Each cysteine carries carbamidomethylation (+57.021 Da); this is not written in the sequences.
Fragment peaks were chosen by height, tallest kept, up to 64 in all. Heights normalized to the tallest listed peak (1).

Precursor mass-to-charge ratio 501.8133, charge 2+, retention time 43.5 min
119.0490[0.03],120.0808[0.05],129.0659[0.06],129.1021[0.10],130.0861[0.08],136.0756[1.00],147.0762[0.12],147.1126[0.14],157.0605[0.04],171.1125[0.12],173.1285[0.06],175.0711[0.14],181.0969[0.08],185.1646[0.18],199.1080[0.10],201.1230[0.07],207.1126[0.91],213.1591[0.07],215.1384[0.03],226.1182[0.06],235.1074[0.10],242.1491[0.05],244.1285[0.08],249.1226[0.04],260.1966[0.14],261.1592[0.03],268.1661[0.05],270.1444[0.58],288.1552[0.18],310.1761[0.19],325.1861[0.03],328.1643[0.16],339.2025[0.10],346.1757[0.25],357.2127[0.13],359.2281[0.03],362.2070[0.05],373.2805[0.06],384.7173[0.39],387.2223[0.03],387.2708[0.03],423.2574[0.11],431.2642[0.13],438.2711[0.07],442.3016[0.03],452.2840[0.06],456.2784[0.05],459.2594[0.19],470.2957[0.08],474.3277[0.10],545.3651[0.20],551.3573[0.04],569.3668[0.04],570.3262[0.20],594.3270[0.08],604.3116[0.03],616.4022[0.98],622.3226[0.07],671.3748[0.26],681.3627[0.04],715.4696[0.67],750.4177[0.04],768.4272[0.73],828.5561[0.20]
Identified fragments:
147.1126,y1
260.1966,y2
373.2805,y3
474.3277,y4
545.3651,y5
616.4022,y6
715.4696,y7
828.5561,y8
175.0711,b2
288.1552,b3
387.2223,b4
129.1021,y1-H2O
130.0861,y1-NH3
157.0605,b2-H2O
270.1444,b3-H2O
147.0762,a2
359.2281,a4
226.1182,internal AAT-H2O
242.1491,internal VAA
244.1285,internal AAT
357.2127,internal AATL
Proposed sequence: SSLVAATLLK, probability 99%
Theoretical neutral mass: 1001.6121 Da | Precursor mass error: -0.0 ppm | Share of listed intensity explained: 39% | Bond coverage: 8 of 9 | Protein: Asparagine synthetase [glutamine-hydrolyzing] (ASNS, P08243) | Location: 263-272 | Organism: Homo sapiens | Observed mass: 1001.612 Da | Order taken from the database: none

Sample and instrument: The sample was prepared from Homo sapiens. The technique used to fragment the peptides was HCD.